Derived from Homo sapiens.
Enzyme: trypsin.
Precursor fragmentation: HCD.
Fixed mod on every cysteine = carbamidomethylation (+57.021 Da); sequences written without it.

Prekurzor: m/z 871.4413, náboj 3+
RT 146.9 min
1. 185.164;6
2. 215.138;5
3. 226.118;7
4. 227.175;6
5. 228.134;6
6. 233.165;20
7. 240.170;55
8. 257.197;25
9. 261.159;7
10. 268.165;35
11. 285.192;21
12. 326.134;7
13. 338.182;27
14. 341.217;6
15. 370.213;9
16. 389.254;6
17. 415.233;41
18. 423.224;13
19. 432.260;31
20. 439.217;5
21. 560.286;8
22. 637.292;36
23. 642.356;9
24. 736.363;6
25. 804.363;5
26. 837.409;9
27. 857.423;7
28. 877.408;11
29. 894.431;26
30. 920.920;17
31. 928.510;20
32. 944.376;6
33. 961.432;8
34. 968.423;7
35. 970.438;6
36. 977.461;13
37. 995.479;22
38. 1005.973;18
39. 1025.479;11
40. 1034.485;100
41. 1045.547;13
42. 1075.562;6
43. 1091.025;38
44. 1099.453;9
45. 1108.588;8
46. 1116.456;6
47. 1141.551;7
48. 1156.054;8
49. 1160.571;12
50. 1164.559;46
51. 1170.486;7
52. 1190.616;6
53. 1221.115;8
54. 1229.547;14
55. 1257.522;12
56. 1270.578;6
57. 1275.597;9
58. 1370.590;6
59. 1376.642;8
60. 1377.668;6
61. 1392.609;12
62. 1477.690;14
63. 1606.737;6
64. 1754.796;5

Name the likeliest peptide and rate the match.
[Carbamyl]-KLFIGGLSFETTDDSLREHFEK [near certain, 99%]

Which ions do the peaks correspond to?
- int. IGG, 228.134
- int. LF-CO, 233.165
- a2, 257.197
- int. LF, 261.159
- b2-NH3, 268.165
- b2, 285.192
- int. IGGL, 341.217
- b3-NH3, 415.233
- y3, 423.224
- b3, 432.260
- y4, 560.286
- b6-NH3, 642.356
- y14^2, 877.408
- y15^2, 920.920
- y16^2, 977.461
- y17^2, 1005.973
- y18-H2O^2, 1025.479
- y18^2, 1034.485
- y8, 1045.547
- y19^2, 1091.025
- y20-NH3^2, 1156.054
- y9, 1160.571
- y20^2, 1164.559
- y10, 1275.597
- y11, 1376.642
- y12, 1477.690
- y13, 1606.737

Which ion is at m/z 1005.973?
Assignment for m/z 1005.973: y17^2, i.e. the last 17 residues (GLSFETTDDSLREHFEK), charge 2+.

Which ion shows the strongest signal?
m/z 1034.485 represents y18^2, namely the last 18 residues (GGLSFETTDDSLREHFEK), charge 2+.

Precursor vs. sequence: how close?
Calc. m/z 871.4379, error +3.9 ppm.

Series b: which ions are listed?
b2 and b3.